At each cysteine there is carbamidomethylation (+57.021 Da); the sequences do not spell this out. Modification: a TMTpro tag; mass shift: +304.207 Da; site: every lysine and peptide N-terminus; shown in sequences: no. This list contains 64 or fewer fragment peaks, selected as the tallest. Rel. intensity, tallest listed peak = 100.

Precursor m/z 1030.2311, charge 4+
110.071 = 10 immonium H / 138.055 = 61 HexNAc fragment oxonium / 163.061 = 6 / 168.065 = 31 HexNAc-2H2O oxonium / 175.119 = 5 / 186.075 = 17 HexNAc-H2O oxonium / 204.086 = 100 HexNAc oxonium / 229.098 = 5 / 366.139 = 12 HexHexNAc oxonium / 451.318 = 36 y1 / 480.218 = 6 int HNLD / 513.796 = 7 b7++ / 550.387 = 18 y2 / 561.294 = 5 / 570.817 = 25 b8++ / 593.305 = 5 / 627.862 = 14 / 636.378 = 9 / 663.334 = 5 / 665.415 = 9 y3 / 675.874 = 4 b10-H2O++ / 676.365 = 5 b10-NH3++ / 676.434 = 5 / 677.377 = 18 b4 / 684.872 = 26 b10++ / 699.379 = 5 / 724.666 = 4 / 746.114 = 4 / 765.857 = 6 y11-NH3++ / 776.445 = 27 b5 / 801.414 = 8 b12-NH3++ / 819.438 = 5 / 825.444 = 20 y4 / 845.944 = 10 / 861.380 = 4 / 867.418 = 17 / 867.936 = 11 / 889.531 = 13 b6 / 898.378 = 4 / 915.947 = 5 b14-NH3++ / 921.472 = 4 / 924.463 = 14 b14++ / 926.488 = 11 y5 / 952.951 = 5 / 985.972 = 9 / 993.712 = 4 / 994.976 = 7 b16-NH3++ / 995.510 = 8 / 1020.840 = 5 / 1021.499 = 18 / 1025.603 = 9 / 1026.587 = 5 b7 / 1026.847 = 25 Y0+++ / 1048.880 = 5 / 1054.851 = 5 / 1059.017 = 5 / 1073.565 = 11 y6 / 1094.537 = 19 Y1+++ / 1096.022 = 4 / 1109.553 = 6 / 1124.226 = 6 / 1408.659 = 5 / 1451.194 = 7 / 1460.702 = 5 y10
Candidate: DGSIVIHNLDYSDNGTFTCDVK with an N-glycan of about 1038 Da, composition not settled, taking the precursor as the M+1 isotope peak 90%

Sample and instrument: Organism: Homo sapiens. Conditions of this sample: run type: fraction series; material: spinal cord tissue; extract: high-pH reversed-phase peptide fraction; fraction: 56. The protein sample was treated with trypsin for digestion. The instrument was Orbitrap Astral, and the fragmentation method was HCD.